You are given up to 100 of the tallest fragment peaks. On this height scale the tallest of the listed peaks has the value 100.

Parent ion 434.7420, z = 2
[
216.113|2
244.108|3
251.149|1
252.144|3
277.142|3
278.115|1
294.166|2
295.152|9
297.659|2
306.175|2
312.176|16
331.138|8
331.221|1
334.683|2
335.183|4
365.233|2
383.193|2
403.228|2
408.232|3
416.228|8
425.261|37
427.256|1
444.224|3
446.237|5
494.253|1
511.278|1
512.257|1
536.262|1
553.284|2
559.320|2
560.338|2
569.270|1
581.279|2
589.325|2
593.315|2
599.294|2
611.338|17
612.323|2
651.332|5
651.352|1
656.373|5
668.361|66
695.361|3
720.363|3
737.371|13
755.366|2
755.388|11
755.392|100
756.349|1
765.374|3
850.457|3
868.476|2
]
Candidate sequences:
1) LSGWIHR (99%)
Calculated mass: 867.4715 Da; Intensity explained: 80%; Cleavages seen: 5 of 6; Protein match: Aspartate--tRNA(Asp/Asn) ligase (aspS, Q9A734); Residues: 23-29; Organism: Caulobacter vibrioides; Neutral mass: 867.469 Da; Residues whose order the peaks leave open: H6-R7
Assignments:
312.18,y2
425.26,y3
611.34,y4
306.18,y4²⁺
668.36,y5
334.68,y5²⁺
755.39,y6
444.22,b4
294.17,y2-H2O
295.15,y2-NH3
408.23,y3-NH3
297.66,y4-NH3²⁺
651.33,y5-NH3
737.37,y6-H2O
416.23,a4
868.48,prec
216.11,int(GW-CO)
244.11,int(GW)
251.15,int(IH)
331.14,int(SGW)
494.25,int(GWIH)

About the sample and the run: Species of origin: Caulobacter vibrioides NA1000. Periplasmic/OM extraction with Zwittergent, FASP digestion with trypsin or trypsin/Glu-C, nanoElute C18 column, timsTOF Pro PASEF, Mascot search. Conditions of this sample: strain: NA1000; medium: PYE. Digestion of the proteins employed trypsin. The measurements were made on timsTOF Pro.